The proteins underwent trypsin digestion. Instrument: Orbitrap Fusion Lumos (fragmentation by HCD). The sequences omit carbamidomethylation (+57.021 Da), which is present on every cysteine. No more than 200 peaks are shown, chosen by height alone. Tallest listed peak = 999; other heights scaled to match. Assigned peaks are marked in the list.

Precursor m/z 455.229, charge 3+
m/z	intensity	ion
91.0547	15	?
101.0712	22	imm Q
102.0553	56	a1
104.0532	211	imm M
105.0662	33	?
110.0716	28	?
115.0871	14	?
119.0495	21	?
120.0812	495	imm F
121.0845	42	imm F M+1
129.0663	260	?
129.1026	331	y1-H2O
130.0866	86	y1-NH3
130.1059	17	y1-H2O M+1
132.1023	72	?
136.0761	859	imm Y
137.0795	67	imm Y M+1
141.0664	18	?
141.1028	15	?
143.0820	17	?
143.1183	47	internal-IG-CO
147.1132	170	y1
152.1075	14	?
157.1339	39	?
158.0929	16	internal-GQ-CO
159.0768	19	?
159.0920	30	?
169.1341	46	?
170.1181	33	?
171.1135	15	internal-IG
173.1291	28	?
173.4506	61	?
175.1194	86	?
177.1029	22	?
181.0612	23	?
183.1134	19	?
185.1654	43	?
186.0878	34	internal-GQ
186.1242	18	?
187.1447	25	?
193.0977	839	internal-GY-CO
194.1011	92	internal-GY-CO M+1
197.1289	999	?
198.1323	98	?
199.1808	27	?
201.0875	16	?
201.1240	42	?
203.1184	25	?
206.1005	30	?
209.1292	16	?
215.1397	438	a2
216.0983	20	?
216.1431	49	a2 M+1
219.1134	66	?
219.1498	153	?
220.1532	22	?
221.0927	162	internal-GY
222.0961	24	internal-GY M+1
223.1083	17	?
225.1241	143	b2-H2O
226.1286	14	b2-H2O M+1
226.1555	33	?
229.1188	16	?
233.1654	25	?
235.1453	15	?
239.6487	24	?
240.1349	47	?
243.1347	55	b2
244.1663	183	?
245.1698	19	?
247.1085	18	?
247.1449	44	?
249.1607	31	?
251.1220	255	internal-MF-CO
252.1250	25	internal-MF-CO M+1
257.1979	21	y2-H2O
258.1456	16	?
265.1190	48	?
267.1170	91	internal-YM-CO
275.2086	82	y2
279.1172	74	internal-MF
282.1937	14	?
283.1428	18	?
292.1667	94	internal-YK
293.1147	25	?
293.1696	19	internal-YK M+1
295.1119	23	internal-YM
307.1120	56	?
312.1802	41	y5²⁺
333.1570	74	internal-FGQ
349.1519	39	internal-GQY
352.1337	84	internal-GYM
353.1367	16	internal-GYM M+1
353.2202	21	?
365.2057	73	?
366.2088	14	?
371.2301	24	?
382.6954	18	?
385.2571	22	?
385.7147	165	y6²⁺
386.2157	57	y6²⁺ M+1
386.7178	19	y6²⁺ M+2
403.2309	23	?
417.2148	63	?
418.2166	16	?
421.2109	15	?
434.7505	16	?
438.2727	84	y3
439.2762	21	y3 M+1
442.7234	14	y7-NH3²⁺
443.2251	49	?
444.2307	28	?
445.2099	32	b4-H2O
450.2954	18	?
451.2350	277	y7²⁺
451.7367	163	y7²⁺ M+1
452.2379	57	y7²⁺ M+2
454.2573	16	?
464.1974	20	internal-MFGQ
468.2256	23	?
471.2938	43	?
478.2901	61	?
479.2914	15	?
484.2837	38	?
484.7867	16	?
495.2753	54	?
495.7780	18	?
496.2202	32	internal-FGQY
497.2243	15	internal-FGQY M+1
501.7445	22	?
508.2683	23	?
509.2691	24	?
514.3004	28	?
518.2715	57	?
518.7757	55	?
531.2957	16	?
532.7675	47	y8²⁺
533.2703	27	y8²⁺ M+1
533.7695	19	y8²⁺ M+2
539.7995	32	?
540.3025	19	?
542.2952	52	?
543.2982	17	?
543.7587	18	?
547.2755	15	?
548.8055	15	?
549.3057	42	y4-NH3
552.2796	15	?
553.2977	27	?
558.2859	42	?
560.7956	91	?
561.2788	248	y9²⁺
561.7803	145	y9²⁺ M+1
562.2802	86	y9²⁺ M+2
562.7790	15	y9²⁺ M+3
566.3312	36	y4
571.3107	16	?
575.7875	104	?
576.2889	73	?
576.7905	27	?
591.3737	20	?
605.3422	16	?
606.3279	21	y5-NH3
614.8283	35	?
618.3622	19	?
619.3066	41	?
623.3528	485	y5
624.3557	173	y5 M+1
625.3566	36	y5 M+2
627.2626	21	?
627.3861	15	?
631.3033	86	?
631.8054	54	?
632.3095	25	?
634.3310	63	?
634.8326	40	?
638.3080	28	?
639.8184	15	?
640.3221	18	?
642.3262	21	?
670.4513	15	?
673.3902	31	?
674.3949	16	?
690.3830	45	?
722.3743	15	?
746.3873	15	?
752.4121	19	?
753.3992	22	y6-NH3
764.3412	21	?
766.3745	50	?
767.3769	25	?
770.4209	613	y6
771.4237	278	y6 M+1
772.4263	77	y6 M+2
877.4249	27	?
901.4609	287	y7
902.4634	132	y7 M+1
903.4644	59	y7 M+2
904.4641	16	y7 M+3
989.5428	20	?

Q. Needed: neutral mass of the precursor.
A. Applying (m/z − 1.00728) × 3 yields 1362.665 Da.

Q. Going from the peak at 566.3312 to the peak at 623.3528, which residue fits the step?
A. Delta = 57.0216; match: glycine (G) (residue mass 57.0215).

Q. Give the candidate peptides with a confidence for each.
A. EIGYMFGQYKK - very strong

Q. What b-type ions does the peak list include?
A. b2.

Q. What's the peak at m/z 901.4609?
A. The identity of the m/z 901.4609 peak is y7: the last 7 residues (MFGQYKK), charge 1+.